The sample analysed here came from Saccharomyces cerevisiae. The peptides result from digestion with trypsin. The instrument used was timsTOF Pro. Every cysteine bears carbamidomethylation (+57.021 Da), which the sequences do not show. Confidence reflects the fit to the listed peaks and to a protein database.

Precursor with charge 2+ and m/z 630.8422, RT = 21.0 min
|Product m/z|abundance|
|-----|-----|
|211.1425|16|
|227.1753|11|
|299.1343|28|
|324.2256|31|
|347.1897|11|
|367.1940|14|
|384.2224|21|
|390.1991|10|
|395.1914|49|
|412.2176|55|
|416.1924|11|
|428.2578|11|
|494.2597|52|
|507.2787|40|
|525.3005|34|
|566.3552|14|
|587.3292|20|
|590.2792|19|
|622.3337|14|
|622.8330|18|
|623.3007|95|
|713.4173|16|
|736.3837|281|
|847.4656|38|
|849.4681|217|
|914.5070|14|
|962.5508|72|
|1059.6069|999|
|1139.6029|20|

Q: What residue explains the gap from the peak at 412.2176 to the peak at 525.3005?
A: Difference 113.0829, in line with leucine or isoleucine (L/I) (residue mass 113.0841).

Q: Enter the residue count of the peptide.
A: 11 residues in total.

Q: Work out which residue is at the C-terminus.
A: Lysine (K).

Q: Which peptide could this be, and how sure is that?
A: SNPLLLEFAEK
Match confidence: confident
Close rivals: none found

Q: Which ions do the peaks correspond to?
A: {"y3": 347.1897, "y4": 494.2597, "y5": 623.3007, "y6": 736.3837, "y7": 849.4681, "y8": 962.5508, "y9": 1059.6069, "y10^2": 587.3292, "b3": 299.1343, "b4": 412.2176, "b5": 525.3005, "b4-NH3": 395.1914, "a4": 384.2224, "precursor-NH3^2": 622.3337, "int(PL)": 211.1425, "int(LL)": 227.1753, "int(PLL)": 324.2256, "int(LEF)": 390.1991, "int(PLLLE)": 566.3552, "int(PLLLEF)": 713.4173, "precursor-NH3^2 M+1": 622.8330}

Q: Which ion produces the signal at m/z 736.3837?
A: Peak m/z 736.3837 -> y6: the last 6 residues (LEFAEK), charge 1+.

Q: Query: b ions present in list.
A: b3, b4 and b5.

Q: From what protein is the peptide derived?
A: Inclusion body clearance protein IML2 (IML2, P47031), residues 221 to 231.